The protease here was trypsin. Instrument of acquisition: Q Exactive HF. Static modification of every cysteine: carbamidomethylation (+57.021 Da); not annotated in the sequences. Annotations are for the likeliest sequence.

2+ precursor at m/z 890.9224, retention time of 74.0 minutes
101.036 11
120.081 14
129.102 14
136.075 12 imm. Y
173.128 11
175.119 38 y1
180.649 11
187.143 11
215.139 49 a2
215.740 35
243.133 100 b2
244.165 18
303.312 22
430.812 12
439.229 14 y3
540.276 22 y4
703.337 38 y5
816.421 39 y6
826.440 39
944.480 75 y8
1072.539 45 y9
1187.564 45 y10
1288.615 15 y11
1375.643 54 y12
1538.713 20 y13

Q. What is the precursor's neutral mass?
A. 1779.830 Da [(m/z − 1.00728) × 2].

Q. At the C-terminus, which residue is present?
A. It is arginine (R).

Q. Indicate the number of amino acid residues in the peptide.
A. 15 residues long.

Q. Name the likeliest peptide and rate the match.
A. IEYSTDQGALYTTYR - 99%

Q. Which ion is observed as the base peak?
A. What appears at m/z 243.133 is b2, namely the first 2 residues (IE), charge 1+.

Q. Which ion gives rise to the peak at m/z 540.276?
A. You are looking at y4 at m/z 540.276, which corresponds to the last 4 residues (TTYR), charge 1+.